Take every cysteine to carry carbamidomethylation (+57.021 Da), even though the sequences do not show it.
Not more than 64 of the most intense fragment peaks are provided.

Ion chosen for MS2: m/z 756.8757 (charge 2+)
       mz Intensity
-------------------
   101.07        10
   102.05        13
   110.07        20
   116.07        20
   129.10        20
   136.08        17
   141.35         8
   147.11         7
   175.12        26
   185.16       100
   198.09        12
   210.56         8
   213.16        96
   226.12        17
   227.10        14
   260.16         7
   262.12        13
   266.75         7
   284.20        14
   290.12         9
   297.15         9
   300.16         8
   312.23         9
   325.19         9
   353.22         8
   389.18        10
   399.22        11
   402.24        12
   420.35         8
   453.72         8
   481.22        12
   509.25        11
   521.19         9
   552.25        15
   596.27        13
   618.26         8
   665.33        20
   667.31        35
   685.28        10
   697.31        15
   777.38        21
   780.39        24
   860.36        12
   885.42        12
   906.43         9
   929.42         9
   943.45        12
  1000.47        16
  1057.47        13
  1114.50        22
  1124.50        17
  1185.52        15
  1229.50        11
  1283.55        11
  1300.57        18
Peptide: VLADNGYIASHQQP (prob. 0.99)
Precursor error: -0.0 ppm; Matched intensity: 54%
Ions assigned: 101.07 is imm. Q; 110.07 is imm. H; 116.07 is y1; 136.08 is imm. Y; 185.16 is a2; 213.16 is b2; 226.12 is y2-H2O; 227.10 is y2-NH3; 284.20 is b3; 300.16 is internal-LAD; 399.22 is b4; 509.25 is y4; 596.27 is y5; 667.31 is y6; 780.39 is y7; 943.45 is y8; 1000.47 is y9; 1114.50 is y10; 1283.55 is y12-NH3; 1300.57 is y12

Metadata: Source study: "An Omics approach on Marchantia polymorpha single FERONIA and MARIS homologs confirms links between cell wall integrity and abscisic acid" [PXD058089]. Taxon: Marchantia polymorpha. Digestion of the proteins employed trypsin. Fragment spectra were generated by HCD and measured on Q Exactive Plus.